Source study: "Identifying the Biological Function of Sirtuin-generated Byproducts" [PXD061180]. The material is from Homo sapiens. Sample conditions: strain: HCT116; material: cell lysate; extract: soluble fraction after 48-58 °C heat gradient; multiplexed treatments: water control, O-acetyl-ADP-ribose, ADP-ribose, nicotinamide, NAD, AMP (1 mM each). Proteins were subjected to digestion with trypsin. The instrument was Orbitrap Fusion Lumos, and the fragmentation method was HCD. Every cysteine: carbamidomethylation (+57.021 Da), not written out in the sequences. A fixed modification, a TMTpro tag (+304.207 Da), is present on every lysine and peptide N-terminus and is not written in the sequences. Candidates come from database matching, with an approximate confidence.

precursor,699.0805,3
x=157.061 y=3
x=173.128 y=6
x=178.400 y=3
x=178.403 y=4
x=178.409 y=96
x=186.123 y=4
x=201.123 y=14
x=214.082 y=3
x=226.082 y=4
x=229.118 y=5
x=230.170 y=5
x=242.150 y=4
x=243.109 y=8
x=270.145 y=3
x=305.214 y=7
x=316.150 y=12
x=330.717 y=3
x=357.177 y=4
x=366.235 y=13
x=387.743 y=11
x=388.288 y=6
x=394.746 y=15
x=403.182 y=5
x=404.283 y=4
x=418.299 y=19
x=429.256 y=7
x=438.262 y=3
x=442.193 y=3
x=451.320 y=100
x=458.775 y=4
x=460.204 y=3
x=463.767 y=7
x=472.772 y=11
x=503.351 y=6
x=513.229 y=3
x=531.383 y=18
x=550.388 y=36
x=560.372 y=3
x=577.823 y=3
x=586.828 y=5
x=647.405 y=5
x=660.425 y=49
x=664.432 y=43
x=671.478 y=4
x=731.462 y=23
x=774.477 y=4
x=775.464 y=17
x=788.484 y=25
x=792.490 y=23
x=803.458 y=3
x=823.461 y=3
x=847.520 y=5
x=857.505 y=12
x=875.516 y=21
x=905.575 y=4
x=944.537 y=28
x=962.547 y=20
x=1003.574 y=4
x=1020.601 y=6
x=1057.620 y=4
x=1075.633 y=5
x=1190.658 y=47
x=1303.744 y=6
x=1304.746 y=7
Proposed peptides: {"LLEAGSSLDIQNVK": 0.99}
Mods: only the fixed ones; Formula: C80[13C]14H161N19[15N]4O29; Theoretical neutral mass: 2094.2182 Da; Precursor mass error: +0.7 ppm; Matched intensity: 71%; Backbone bonds with an ion: 13 of 13; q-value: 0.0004; Measured neutral mass: 2094.220 Da
Interpreted peaks:
x=157.061 y=3 ?
x=173.128 y=6 SL-28 internal
x=178.400 y=3 ?
x=178.403 y=4 ?
x=178.409 y=96 ?
x=186.123 y=4 ?
x=201.123 y=14 SL internal
x=214.082 y=3 ?
x=226.082 y=4 ?
x=229.118 y=5 LD internal
x=230.170 y=5 ?
x=242.150 y=4 IQ internal
x=243.109 y=8 QN internal
x=270.145 y=3 ?
x=305.214 y=7 intact tag
x=316.150 y=12 SLD internal
x=330.717 y=3 ?
x=357.177 y=4 DIQ internal
x=366.235 y=13 ?
x=387.743 y=11 ?
x=388.288 y=6 ?
x=394.746 y=15 ?
x=403.182 y=5 SSLD internal
x=404.283 y=4 ?
x=418.299 y=19 b_1
x=429.256 y=7 ?
x=438.262 y=3 ?
x=442.193 y=3 ?
x=451.320 y=100 y_1
x=458.775 y=4 ?
x=460.204 y=3 ?
x=463.767 y=7 ?
x=472.772 y=11 ?
x=503.351 y=6 ?
x=513.229 y=3 ?
x=531.383 y=18 b_2
x=550.388 y=36 y_2
x=560.372 y=3 ?
x=577.823 y=3 ?
x=586.828 y=5 ?
x=647.405 y=5 y_3-17
x=660.425 y=49 b_3
x=664.432 y=43 y_3
x=671.478 y=4 ?
x=731.462 y=23 b_4
x=774.477 y=4 y_4-18
x=775.464 y=17 y_4-17
x=788.484 y=25 b_5
x=792.490 y=23 y_4
x=803.458 y=3 ?
x=823.461 y=3 ?
x=847.520 y=5 a_6
x=857.505 y=12 b_6-18
x=875.516 y=21 b_6
x=905.575 y=4 y_5
x=944.537 y=28 b_7-18
x=962.547 y=20 b_7
x=1003.574 y=4 y_6-17
x=1020.601 y=6 y_6
x=1057.620 y=4 b_8-18
x=1075.633 y=5 b_8
x=1190.658 y=47 b_9
x=1303.744 y=6 b_10
x=1304.746 y=7 b_10 M+1